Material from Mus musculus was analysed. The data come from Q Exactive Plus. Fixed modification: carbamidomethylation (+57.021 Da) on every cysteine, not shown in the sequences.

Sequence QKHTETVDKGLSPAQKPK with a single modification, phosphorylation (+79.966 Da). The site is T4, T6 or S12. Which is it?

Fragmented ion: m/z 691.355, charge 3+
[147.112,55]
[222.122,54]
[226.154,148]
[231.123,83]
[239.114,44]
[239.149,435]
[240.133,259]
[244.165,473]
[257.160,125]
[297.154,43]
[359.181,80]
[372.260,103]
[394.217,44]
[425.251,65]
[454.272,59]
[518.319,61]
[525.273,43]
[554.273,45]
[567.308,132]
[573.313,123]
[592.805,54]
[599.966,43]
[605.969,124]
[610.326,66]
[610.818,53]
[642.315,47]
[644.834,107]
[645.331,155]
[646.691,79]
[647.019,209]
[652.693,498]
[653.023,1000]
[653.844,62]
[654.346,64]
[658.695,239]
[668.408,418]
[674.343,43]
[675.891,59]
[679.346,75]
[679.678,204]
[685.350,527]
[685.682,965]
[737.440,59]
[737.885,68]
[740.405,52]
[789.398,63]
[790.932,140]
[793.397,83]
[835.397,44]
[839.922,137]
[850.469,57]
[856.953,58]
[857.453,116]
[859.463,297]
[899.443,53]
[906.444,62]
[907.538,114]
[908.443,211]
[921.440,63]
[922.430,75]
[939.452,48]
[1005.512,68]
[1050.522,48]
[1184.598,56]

Answer: S12 (QKHTETVDKGLS[Phospho]PAQKPK). It is S12, and not T6, that fits y10++ at 567.308, b8 at 939.452 and y9 at 1005.512. Placement on S12 fits y10++ at 567.308, y14++ at 789.398 and y9 at 1005.512; placement on T4 does not.

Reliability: 99%
Fragment matches: 147.112 [y1], 226.154 [y2-H2O], 239.114 [int HT], 239.149 [b2-H2O], 240.133 [b2-NH3], 244.165 [y2], 257.160 [b2], 297.154 [int PAQ], 372.260 [y3], 394.217 [b3], 425.251 [int PAQK], 454.272 [y9-H3PO4++], 518.319 [y10-H3PO4++], 525.273 [b9-H2O++], 554.273 [b10-NH3++], 567.308 [y10++], 605.969 [y16+++], 610.326 [b11-H2O++], 610.818 [b11-NH3++], 653.844 [b12-H3PO4++], 654.346 [b12-H3PO4++ isotope], 658.695 [p-H3PO4+++], 668.408 [y6], 675.891 [y13-H3PO4++], 685.350 [p-H2O+++], 685.682 [p-NH3+++], 737.885 [b14-H3PO4++], 740.405 [y14-H3PO4++], 789.398 [y14++], 790.932 [y15-H3PO4++], 835.397 [y7], 839.922 [y15++], 859.463 [y16-H3PO4++], 899.443 [y16-H2O++], 906.444 [b16-NH3++], 907.538 [y9-H3PO4], 908.443 [y16++], 921.440 [b8-H2O], 922.430 [b8-NH3], 939.452 [b8], 1005.512 [y9], 1050.522 [b9-NH3]